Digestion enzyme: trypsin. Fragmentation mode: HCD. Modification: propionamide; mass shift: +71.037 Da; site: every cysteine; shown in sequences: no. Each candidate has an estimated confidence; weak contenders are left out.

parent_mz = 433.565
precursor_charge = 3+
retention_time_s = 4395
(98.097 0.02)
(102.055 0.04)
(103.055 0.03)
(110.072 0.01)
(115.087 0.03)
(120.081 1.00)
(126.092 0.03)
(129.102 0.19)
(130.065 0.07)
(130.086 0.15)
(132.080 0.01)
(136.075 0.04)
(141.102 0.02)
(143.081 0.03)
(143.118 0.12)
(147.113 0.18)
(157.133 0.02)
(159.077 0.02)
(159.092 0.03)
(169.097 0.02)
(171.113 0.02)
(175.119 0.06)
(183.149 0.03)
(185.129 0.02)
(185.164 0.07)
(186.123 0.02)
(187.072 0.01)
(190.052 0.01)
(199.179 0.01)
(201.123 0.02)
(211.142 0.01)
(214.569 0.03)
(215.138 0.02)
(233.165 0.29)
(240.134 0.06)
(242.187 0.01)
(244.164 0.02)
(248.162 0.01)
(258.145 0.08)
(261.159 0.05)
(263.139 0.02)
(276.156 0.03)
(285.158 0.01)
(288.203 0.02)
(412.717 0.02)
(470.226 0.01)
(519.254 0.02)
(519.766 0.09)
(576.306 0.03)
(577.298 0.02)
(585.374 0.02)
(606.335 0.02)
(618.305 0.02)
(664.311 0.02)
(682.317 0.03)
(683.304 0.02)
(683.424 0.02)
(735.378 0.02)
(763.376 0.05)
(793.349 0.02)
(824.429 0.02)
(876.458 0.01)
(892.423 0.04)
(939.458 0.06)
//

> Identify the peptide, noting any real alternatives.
{"FLVDK[Methyl]YGWEK": "probable"}

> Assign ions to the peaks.
102.06	immonium E
120.08	immonium F
129.10	y1-18
130.09	y1-17
136.08	immonium Y
147.11	y1
159.09	immonium W
233.17	a2
258.15	y2-18
261.16	b2
276.16	y2
412.72	y6(2+)
470.23	y7(2+)
519.25	y4
519.77	y8(2+)
576.31	y9(2+)
664.31	y5-18
682.32	y5
824.43	y6
939.46	y7